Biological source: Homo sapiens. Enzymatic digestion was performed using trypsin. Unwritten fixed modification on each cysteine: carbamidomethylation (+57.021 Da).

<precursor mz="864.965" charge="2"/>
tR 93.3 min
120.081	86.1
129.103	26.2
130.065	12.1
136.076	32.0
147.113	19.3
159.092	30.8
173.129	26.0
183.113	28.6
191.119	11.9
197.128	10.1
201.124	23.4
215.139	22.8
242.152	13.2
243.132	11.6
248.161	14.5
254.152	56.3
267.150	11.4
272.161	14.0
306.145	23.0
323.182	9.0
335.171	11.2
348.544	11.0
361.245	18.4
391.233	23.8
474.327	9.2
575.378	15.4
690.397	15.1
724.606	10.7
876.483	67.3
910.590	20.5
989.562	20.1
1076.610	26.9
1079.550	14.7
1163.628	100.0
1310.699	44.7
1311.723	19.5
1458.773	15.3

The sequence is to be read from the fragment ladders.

Neutral precursor mass: 1727.915 Da, from m/z 864.965 at charge 2+.

Series: y; read from: C-terminus; start: water plus a proton (19.018):
y1 147.113: +128.095 = K
y2 248.161: +101.048 = T
y3 361.245: +113.084 = L/I
y4 474.327: +113.082 = L/I
y5 575.378: +101.051 = T
y6 690.397: +115.019 = D
y7 876.483: +186.086 = W
y8 989.562: +113.079 = L/I
y9 1076.610: +87.048 = S
y10 1163.628: +87.018 = S
y11 1310.699: +147.071 = F
Delta mass, final y ion to intact peptide (MH+): 418.22 = an unassigned stretch

b ladder, starting at 1.007 for a proton, read from the N-terminus:
b2 201.124: +200.117 = possibly L/I + S, or T + V (order not shown)
b3 272.161: +71.037 = A

The complement of y 1310.699 lies 147.07 from b 272.161: F

What the steps support is [200.117 Da]AFFSSLWDTLLTK; they leave the rest open. Any L could be I.

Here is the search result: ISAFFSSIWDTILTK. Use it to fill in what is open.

The gap of 200.117 is IS, calculated 200.116.
Peptide mass: 1727.913 Da (calculated).

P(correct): 99%
Labelled peaks: 120.081 (immonium F); 129.103 (y1-H2O); 147.113 (y1); 159.092 (immonium W); 173.129 (a2); 183.113 (b2-H2O); 197.128 (int(TI-H2O)); 201.124 (b2); 215.139 (int(TI)); 248.161 (y2); 254.152 (b3-H2O); 272.161 (b3); 306.145 (int(SAF)); 361.245 (y3); 474.327 (y4); 575.378 (y5); 690.397 (y6); 876.483 (y7); 989.562 (y8); 1076.610 (y9); 1163.628 (y10); 1310.699 (y11)